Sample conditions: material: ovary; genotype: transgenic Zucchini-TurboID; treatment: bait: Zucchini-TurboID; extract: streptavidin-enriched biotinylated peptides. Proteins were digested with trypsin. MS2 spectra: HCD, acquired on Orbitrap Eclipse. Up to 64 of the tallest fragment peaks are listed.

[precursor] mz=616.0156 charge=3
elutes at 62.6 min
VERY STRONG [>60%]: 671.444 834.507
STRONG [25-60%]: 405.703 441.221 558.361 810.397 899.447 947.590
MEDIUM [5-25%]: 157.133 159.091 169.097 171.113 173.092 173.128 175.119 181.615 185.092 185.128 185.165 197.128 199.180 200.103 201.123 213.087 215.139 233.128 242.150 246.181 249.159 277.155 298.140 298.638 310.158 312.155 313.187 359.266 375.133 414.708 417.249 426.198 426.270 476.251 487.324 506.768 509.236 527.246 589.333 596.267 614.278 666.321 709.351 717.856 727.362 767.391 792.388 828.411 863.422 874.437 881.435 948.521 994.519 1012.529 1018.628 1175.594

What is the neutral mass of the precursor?
Applying (m/z − 1.00728) × 3 yields 1845.025 Da.

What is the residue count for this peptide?
Peptide length = 17 residues.

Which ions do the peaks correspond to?
y2 +VK	246.181
y3 +L	359.266
y4 +Q	487.324
y5 +A	558.361
y6 +I	671.444
y7 +Y	834.507
y8 +L	947.590
y9 +A	1018.628
b2 +PA	169.097
b3 +E	298.140
b4 +Q	426.198
b5 +T	527.246
b6 +S	614.278
b7 +L	727.362
b8 +T	828.411
b9 +A	899.447
b10 +L	1012.529
b11 +Y	1175.594
b5-H2O	509.236
b6-H2O	596.267
b7-H2O	709.351
b8-H2O	810.397
b9-H2O	881.435
b10-H2O	994.519
int AL-CO	157.133
int TA	173.092
int SL-CO	173.128
int AL	185.128
int LT-H2O	197.128
int AQ	200.103
int SL	201.123
int LT	215.139
int QL	242.150
int LY-CO	249.159
int LY	277.155
int IAQ	313.187
int IAQL	426.270
int YIAQ	476.251

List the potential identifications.
1. PAEQTSLTALYIAQLVK 0.99

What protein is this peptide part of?
aldehyde dehydrogenase (NAD(+)) (Q4QPQ0), residues 256 to 272; it is shared, with other genes numbering 1.

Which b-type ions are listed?
b2, b3, b4, b5, b6, b7, b8, b9, b10 and b11.